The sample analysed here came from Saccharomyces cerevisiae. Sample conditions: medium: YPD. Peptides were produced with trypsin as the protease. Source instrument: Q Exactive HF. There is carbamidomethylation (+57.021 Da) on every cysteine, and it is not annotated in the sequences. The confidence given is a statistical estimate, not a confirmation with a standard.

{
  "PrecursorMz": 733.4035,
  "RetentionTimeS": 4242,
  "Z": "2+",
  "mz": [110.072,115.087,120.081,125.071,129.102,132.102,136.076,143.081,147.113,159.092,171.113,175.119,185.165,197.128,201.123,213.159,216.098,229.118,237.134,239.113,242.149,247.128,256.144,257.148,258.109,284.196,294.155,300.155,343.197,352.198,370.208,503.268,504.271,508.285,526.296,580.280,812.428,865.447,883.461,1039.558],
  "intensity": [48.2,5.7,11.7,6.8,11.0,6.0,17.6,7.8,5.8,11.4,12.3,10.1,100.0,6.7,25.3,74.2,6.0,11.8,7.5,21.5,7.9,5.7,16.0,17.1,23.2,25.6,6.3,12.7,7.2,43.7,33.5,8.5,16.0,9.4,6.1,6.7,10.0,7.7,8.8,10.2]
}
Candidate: LVAADLATNAGVHTL
Probability: 0.99
Mods: none; Monoisotopic mass: 1464.7936 Da; Precursor mass error: -0.8 ppm; Explained intensity: 76%; Protein match: Glutamate 5-kinase (PRO1, P32264); Protein positions: 226-240; Taxon: Saccharomyces cerevisiae
Fragment assignments: 185.165 [a2] | 213.159 [b2] | 110.072 [imm(H)] | 352.198 [y3-18] | 370.208 [y3] | 284.196 [b3] | 201.123 [int DL-28] | 258.109 [int AAD] | 239.113 [int HT] | 300.155 [int ADL] | 171.113 [int VA] | 229.118 [int DL] | 812.428 [y8] | 508.285 [y5-18] | 883.461 [y9] | 242.149 [int VAA] | 143.081 [int AA] | 865.447 [y9-18] | 237.134 [int VH] | 294.155 [int GVH] | 526.296 [y5] | 132.102 [y1] | 216.098 [int TN] | 115.087 [int AA-28]